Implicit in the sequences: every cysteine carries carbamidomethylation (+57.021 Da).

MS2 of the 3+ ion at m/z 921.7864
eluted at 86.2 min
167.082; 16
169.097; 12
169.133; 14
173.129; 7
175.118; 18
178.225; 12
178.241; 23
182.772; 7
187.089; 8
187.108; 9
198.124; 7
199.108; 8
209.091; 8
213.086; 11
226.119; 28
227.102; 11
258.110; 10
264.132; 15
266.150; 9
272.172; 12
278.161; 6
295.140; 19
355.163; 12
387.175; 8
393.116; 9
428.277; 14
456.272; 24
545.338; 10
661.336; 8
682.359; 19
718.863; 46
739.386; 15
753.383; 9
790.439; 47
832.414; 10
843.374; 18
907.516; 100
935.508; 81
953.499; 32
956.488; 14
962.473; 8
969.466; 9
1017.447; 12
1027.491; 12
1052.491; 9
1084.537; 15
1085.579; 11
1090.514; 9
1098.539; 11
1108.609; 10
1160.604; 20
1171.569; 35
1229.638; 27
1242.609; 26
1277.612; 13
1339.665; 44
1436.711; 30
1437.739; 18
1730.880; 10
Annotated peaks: 169.097 is int(PA) | 175.118 is y1 | 198.124 is int(PQ-CO) | 199.108 is int(PE-CO) | 209.091 is int(PE-H2O) | 226.119 is int(PQ) | 227.102 is int(PE) | 266.150 is int(PPA) | 393.116 is int(PQS(ph)) | 428.277 is a3 | 456.272 is b3 | 545.338 is y5 | 661.336 is y13-H2O^2 | 682.359 is b5 | 718.863 is y14^2 | 739.386 is b6 | 753.383 is y15-H3PO4^2 | 790.439 is y8 | 907.516 is a8 | 935.508 is b8 | 953.499 is y9 | 1084.537 is y10 | 1160.604 is b10 | 1171.569 is y11 | 1229.638 is b11-H3PO4 | 1242.609 is y12 | 1339.665 is y13 | 1436.711 is y14
Possible peptides:
* RWLPEGPVPQS(ph)PPASMYGSTGSLIR - 0.99
PTMs: phosphorylation on S11
Chemical formula: C120H188N33O38PS
Precursor mass error: +4.4 ppm
Share of listed intensity explained: 66%
Bonds covered: 14 of 24
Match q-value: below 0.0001
From protein: PH and SEC7 domain-containing protein 1 (Psd, Q5DTT2)
Location: 24-48
Neutral mass: 2762.337 Da
Stretches of unproven order: R1-L3, P4-E5, P7-V8, P9-Q10, G18-T20, G21-I24

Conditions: The biological material was derived from Mus musculus. Mice were injected in the cortex or striatum with mouse alpha-synuclein preformed fibrils (PFFs) or monomeric alpha-synuclein as control to model early synucleinopathy. Phosphoproteomics of sensorimotor cortex homogenates 3 months post-injection compares PFF- versus monomer-injected animals for each injection site. Sample conditions: strain: C57; material: sensorimotor cortex homogenate; treatment: alpha-synuclein preformed fibrils; time: 3 months post-injection; extract: phosphopeptide enrichment (PolyMAC). Digestion enzyme: trypsin. Acquired on Orbitrap Fusion Lumos with HCD.